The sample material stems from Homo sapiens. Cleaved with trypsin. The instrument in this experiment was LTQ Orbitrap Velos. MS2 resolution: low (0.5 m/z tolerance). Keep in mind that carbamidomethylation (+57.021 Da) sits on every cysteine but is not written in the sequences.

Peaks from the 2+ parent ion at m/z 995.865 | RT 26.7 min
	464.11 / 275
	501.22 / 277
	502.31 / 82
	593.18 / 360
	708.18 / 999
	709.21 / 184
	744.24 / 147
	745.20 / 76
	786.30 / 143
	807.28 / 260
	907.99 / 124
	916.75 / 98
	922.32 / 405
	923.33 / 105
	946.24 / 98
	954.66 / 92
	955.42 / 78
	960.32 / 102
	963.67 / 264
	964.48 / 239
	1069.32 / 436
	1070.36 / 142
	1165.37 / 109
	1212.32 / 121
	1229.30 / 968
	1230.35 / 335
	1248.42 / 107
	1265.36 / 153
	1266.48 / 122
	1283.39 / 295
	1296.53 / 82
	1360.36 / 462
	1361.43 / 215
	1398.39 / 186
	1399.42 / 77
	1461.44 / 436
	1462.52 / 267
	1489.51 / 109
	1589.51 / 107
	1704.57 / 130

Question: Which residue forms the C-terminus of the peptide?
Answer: Arginine (R).

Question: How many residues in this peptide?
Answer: Residue count: 16.

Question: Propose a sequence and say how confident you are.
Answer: ASQDQTMCM(ox)DVDECER
How sure: confident

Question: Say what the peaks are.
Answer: 464.11 (y3); 593.18 (y4); 708.18 (y5); 807.28 (y6); 1069.32 (y8); 1229.30 (y9); 1360.36 (y10); 1461.44 (y11); 1589.51 (y12); 1704.57 (y13); 916.75 (y14 2+); 960.32 (y15 2+); 1283.39 (b11); 1398.39 (b12); 1212.32 (y9-NH3); 786.30 (y12-H2O 2+); 907.99 (y14-H2O 2+); 744.24 (b7-H2O); 1265.36 (b11-H2O); 922.32 (y7 or b8); 709.21 (y5 13C); 1070.36 (y8 13C); 1230.35 (y9 13C); 1266.48 (b11-H2O 13C); 1361.43 (y10 13C); 1399.42 (b12 13C); 1462.52 (y11 13C)

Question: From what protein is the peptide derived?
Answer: Fibrillin-2 (FBN2, P35556), residues 1925 to 1940.

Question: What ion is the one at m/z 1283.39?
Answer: The m/z 1283.39 peak is b11, meaning the first 11 residues (ASQDQTMCMDV), charge 1+.

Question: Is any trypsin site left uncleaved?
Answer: Zero missed sites.